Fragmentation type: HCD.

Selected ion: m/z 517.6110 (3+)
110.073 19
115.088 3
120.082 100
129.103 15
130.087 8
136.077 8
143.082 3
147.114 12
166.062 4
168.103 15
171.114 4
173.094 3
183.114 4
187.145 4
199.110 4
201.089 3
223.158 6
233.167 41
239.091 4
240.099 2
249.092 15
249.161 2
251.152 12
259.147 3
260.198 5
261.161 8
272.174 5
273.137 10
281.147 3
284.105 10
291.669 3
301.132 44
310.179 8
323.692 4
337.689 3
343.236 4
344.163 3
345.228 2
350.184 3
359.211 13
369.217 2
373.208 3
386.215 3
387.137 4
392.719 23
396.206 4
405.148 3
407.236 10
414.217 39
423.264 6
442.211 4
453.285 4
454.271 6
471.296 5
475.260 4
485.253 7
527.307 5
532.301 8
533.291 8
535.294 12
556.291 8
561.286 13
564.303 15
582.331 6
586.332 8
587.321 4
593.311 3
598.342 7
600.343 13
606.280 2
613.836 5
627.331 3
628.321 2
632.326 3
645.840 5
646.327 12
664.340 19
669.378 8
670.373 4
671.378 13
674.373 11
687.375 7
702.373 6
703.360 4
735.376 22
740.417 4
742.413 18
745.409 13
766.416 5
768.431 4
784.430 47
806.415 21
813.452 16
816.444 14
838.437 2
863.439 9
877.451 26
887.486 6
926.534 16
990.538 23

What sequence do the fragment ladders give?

A precursor at m/z 517.6110 with charge 3+ means a neutral mass of 1549.811 Da.

From the C-terminus, the y series, with water plus one proton (19.018) as its origin:
y1 147.114: +128.096 = K
y2 260.198: +113.084 = L/I
y3 407.236: +147.038 = M(+15.99)
y4 535.294: +128.058 = Q
y5 664.340: +129.046 = E
y6 735.376: +71.036 = A
y7 806.415: +71.039 = A
y8 877.451: +71.036 = A
y9 990.538: +113.087 = L/I
Subtracting the last y ion from MH+: 560.28 = unidentified residues

b ions: N-terminus first, starting mass one proton (1.007):
b2 261.161: +260.154 = a gap that could be F + L/I
b4 561.286: +300.125 = a gap that could be H + Y, or N + W
b5 674.373: +113.087 = L/I
b6 745.409: +71.036 = A
b7 816.444: +71.035 = A
b8 887.486: +71.042 = A

From these steps alone: [260.154 Da][300.125 Da]LAAAEQM(+15.99)LK. Any L could be I.

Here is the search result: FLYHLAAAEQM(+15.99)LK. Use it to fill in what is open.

260.154: FL, 260.152 by calculation
300.125: YH, 300.122 by calculation
Its calculated mass is 1549.796 Da, and the precursor gives 1549.811.

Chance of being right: 0.99
Peak assignments:
| m/z | ion |
|---|---|
| 120.08 | immonium F |
| 301.13 | int(YH) |
| 233.17 | a2+ |
| 414.22 | int(LYH) |
| 877.45 | y8+ |
| 990.54 | y9+ |
| 735.38 | y6+ |
| 806.42 | y7+ |
| 110.07 | immonium H |
| 664.34 | y5+ |
| 742.41 | y7-CH4SO+ |
| 926.53 | y9-CH4SO+ |
| 813.45 | y8-CH4SO+ |
| 129.10 | y1-H2O+ |
| 564.30 | y10++ |
| 816.44 | b7+ |
| 561.29 | b4+ |
| 671.38 | y6-CH4SO+ |
| 745.41 | b6+ |
| 600.34 | y5-CH4SO+ |
| 147.11 | y1+ |
| 251.15 | int(HL) |
| 535.29 | y4+ |
| 646.33 | y5-H2O+ |
| 674.37 | b5+ |
| 407.24 | y3+ |
| 273.14 | int(YH-CO) |
| 532.30 | y10-CH4SO++ |
| 136.08 | immonium Y |
| 533.29 | a4+ |
| 130.09 | y1-NH3+ |
| 261.16 | b2+ |
| 485.25 | int(YHLA) |
| 223.16 | int(HL-CO) |
| 702.37 | y12++ |
| 887.49 | b8+ |
| 645.84 | y11++ |
| 471.30 | y4-CH4SO+ |
| 260.20 | y2+ |
| 613.84 | y11-CH4SO++ |
| 387.14 | int(EQM(+15.99)-H2O) |
| 343.24 | y3-CH4SO+ |
| 670.37 | y12-CH4SO++ |
| 115.09 | int(AA-CO) |
| 173.09 | int(AE-CO) |
| 337.69 | b5++ |
| 201.09 | int(AE) |
| 373.21 | b6++ |
| 281.15 | b4++ |
| 143.08 | int(AA) |
| 405.15 | int(EQM(+15.99)) |